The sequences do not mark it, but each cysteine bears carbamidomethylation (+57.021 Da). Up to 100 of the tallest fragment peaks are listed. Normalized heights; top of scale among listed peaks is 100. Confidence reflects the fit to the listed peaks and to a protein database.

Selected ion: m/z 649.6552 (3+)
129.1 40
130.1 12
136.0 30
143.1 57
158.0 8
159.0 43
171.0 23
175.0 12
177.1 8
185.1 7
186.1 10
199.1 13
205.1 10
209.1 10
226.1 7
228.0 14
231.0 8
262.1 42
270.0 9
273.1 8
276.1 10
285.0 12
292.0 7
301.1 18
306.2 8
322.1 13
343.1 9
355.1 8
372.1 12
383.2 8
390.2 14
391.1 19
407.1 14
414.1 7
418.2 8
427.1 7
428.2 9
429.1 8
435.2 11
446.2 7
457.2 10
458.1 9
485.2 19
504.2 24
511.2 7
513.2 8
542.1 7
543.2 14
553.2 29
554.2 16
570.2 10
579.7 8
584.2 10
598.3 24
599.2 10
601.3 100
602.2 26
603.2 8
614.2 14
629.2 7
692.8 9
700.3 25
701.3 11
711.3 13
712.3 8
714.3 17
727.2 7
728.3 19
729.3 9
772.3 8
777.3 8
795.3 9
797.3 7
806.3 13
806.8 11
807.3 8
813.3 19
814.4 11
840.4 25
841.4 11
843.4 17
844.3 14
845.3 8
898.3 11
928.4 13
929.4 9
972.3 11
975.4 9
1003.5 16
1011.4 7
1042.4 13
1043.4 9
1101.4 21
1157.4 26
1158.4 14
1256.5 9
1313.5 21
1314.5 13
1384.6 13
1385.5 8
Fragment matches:
262.1 y2 +DK
390.2 y3 +K
553.2 y4 +Y
700.3 y5 +F
813.3 y6 +L
407.1 y6 2+
928.4 y7 +D
1042.4 y8 +N
1157.4 y9 +D
579.7 y9 2+
1256.5 y10 +V
629.2 y10 2+
1313.5 y11 +G
1384.6 y12 +A
692.8 y12 2+
511.2 y13 3+ +F
171.0 b2 +GL
843.4 b16 2+
129.1 y1-H2O
372.1 y3-H2O
772.3 b9-H2O
143.1 a2
795.3 y6-H2O or y14 2+
136.0 immonium Y
701.3 y5 M+1
814.4 y6 M+1
929.4 y7 M+1
1043.4 y8 M+1
1158.4 y9 M+1
1314.5 y11 M+1
1385.5 y12 M+1
Putative IDs: {"GLSTGFAGVDNDLFYKDK": 0.99}
PTMs: none
Mass error: +0.8 ppm
Matched intensity: 37%
Backbone bonds with an ion: 13 of 17
Taxon: Trichodesmium erythraeum
Precursor neutral mass: 1945.944 Da
Residues the ladder does not order: G1-L2, S3-G5, D17-K18

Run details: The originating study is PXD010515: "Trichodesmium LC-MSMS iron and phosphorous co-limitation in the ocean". Taxonomy: Trichodesmium erythraeum IMS101. Experimental condition: strain: IMS101. Digestion enzyme: trypsin. Measurements were performed with Orbitrap Fusion as the instrument. The fragment scans are low resolution (about ±0.5 m/z).